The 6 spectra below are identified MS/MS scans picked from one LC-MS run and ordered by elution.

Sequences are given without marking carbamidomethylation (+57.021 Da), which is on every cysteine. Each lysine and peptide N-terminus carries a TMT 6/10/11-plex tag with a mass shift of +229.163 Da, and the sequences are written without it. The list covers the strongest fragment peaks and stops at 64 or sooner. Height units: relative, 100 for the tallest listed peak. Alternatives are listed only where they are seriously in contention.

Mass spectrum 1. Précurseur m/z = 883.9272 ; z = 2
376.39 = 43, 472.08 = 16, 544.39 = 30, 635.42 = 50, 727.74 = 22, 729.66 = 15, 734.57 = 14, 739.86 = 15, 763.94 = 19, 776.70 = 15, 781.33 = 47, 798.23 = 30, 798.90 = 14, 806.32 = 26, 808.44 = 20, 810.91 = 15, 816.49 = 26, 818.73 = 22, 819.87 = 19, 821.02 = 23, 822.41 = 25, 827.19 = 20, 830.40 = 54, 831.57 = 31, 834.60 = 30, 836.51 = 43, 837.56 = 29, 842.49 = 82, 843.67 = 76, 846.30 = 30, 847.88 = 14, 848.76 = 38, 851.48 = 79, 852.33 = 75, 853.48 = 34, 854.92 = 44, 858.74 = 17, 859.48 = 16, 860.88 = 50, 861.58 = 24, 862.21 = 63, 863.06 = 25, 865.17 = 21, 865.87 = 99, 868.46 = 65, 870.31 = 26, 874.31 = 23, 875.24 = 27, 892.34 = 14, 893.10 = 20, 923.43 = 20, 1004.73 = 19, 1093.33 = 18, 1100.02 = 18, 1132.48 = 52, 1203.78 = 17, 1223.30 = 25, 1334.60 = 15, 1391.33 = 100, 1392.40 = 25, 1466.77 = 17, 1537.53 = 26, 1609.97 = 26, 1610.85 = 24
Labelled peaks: 376.39 is y1+, 635.42 is y4+, 1466.77 is y13+, 544.39 is b4+, 874.31 is b8+, 1132.48 is b10+, 1334.60 is y11-H2O+, 875.24 is parent-H2O++
Best hit: AGGEGGSEEEGSDK
Estimated confidence: 0.90
Backbone bonds with an ion: 5 of 13 | Order not fixed by the main ion series: G2-E4, G5-E8, G11-D13

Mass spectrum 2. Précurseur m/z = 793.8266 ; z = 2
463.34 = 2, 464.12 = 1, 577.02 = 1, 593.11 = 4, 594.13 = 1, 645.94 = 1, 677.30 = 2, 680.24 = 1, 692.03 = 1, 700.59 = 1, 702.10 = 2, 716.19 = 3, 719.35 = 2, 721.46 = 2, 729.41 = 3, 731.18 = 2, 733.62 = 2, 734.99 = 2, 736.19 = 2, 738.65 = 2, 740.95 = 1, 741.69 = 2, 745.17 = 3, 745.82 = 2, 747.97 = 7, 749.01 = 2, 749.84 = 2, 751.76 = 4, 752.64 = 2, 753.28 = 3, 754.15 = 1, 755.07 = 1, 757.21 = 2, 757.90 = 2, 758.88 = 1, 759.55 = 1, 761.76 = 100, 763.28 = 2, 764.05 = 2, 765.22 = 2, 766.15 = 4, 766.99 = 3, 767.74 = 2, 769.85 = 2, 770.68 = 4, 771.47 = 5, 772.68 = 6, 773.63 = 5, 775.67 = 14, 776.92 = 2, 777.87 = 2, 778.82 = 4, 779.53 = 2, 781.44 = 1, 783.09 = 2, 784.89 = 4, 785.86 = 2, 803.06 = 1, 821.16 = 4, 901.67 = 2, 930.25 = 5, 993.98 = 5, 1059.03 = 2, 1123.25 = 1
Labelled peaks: 593.11 is y4+, 821.16 is y6+, 766.15 is b4+, 594.13 is y4+ M+1
Best hit: NCM[Oxidation]DIDECER
Estimated confidence: 0.90
Backbone bonds with an ion: 2 of 9 | Order not fixed by the main ion series: N1-D4, I5-D6, E7-R10

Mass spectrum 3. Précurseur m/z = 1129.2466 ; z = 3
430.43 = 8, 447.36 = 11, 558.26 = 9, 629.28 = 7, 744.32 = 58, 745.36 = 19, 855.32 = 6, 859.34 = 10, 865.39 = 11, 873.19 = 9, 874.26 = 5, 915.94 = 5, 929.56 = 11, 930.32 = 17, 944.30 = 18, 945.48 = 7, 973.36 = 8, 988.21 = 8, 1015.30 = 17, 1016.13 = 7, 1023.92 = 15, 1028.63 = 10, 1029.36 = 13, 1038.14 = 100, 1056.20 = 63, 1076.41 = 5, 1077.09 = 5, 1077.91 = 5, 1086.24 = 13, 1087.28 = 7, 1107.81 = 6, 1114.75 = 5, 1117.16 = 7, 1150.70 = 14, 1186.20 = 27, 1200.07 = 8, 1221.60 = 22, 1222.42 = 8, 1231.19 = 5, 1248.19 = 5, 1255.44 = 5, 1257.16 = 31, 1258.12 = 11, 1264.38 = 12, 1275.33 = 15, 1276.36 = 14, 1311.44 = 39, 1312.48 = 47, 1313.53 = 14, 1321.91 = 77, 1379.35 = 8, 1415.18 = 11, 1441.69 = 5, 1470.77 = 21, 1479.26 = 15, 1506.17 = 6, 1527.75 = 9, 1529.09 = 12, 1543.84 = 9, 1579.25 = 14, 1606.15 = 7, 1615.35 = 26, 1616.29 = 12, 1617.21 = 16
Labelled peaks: 744.32 is y5+, 873.19 is y6+, 944.30 is y7+, 1015.30 is y8+, 1311.44 is y11+, 1056.20 is y16++, 1264.38 is y20++, 1379.35 is y22++, 859.34 is b7+, 988.21 is b8+, 1117.16 is b9+, 1275.33 is b11+, 865.39 is b13++, 930.32 is b14++, 973.36 is b15++, 1038.14 is b16++, 1150.70 is b18++, 1186.20 is b19++, 1221.60 is b20++, 1257.16 is b21++, 1321.91 is b22++, 855.32 is y6-H2O+, 1312.48 is b22-H2O++, 1086.24 is b17++ or y9+, 745.36 is y5+ M+1, 874.26 is y6+ M+1, 945.48 is y7+ M+1, 1016.13 is y8+ M+1, 1276.36 is b11+ M+1
Best hit: AEGAATEEEGTPKESEPQAAAEPAEAK
Estimated confidence: 0.99
Backbone bonds with an ion: 14 of 26 | Order not fixed by the main ion series: A1-A5, T6-E7, G10-T11, P12-K13, P17-Q18, P23-K27

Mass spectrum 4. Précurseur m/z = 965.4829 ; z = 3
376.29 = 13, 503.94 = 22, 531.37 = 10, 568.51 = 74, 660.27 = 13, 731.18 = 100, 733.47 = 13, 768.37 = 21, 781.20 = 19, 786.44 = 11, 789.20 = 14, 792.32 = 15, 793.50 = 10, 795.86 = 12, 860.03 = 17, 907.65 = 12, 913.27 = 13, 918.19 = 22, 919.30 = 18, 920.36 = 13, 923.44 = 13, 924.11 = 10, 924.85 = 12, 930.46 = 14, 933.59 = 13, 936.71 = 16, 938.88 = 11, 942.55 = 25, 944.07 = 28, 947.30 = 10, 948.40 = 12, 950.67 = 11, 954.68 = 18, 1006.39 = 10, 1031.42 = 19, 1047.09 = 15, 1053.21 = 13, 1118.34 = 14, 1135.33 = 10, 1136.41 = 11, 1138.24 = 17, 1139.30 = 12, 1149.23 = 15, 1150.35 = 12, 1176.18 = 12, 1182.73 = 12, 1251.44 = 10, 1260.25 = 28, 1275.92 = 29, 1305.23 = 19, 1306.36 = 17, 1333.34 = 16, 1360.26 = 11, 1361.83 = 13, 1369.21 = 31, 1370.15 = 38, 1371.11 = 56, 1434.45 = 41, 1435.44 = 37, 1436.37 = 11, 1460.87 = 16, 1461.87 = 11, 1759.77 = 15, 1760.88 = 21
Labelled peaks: 376.29 is y1+, 733.47 is y2+, 1006.39 is y5+, 503.94 is y5++, 1135.33 is y6+, 568.51 is y6++, 1460.87 is y9+, 731.18 is y9++, 795.86 is y10++, 860.03 is y11++, 924.85 is y12++, 1053.21 is y14++, 1182.73 is y16++, 1275.92 is y18++, 660.27 is b4+, 789.20 is b5+, 918.19 is b6+, 1047.09 is b7+, 1176.18 is b8+, 1305.23 is b9+, 1434.45 is b10+, 1260.25 is b18++, 786.44 is y10-H2O++, 1306.36 is b9+ M+1, 1435.44 is b10+ M+1, 1461.87 is y9+ M+1
Best hit: DGEEEEEEEEPLDESSVKK
Estimated confidence: 0.99
Backbone bonds with an ion: 13 of 18 | Order not fixed by the main ion series: G2-E3, P11-D13, S15-V17

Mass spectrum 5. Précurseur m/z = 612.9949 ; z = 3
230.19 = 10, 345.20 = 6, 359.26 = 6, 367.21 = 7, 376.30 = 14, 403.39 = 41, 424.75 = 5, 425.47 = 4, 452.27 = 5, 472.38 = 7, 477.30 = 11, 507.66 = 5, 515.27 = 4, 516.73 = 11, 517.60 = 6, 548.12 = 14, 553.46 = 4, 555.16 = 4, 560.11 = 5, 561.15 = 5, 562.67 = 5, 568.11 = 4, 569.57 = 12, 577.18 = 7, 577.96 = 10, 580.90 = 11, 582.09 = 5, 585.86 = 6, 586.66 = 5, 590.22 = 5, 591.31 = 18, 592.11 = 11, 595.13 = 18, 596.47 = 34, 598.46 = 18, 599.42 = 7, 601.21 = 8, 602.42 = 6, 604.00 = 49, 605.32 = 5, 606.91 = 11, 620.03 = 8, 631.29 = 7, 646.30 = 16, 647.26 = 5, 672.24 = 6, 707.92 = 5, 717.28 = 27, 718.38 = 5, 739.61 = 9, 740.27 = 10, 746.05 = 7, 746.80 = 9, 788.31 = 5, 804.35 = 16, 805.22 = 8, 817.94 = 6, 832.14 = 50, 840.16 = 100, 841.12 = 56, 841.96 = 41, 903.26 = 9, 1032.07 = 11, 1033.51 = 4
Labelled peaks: 403.39 is y5++, 596.47 is y8++, 740.27 is y11++, 646.30 is b4+, 717.28 is b5+, 903.26 is b6+, 452.27 is b6++, 516.73 is b7++, 832.14 is b11++, 515.27 is y2-NH3+, 606.91 is parent-H2O+++, 647.26 is b4+ M+1, 718.38 is b5+ M+1
Best hit: EGTEAWEAAMKR
Estimated confidence: 0.99
Backbone bonds with an ion: 6 of 11 | Order not fixed by the main ion series: G2-E4, A8-K11

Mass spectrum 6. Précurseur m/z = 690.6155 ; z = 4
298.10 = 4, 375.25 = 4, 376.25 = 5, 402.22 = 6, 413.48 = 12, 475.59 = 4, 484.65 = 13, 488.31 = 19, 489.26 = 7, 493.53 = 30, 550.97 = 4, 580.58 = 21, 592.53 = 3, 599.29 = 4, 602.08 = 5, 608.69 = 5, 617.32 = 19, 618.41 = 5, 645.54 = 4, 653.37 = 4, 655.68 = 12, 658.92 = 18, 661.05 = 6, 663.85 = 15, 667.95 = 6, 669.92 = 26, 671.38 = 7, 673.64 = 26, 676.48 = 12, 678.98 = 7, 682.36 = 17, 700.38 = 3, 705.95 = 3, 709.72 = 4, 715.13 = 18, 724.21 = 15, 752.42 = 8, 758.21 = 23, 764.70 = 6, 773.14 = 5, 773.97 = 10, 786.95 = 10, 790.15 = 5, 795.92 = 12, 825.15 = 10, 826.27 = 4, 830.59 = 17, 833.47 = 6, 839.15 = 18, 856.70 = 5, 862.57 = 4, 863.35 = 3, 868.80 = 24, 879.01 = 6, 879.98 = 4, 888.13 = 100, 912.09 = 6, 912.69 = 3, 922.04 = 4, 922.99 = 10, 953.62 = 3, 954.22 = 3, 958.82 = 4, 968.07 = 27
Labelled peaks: 375.25 is y3+, 488.31 is y4+, 617.32 is y5+, 413.48 is y7++, 493.53 is y8++, 786.95 is y19+++, 402.22 is b2+, 580.58 is b7++, 673.64 is b9++, 724.21 is b10++, 830.59 is b12++, 888.13 is b13++, 968.07 is b14++, 795.92 is b18+++, 715.13 is b10-H2O++ or b16+++, 758.21 is b17+++ or y18+++, 618.41 is y5+ M+1
Best hit: GDSLSLKGETVNDCHAEIISR
Estimated confidence: 0.99
Backbone bonds with an ion: 10 of 20 | Order not fixed by the main ion series: G1-D2, S3-K7, G8-E9, V11-N12, H15-A16, I19-R21

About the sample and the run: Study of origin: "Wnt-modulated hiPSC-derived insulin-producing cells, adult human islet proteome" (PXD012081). The sample analysed here came from Homo sapiens. Enzyme used for proteolysis: trypsin. For these measurements the instrument was Orbitrap Fusion and fragmentation was done by CID. Fragment masses are of low resolution, good to about 0.5 m/z.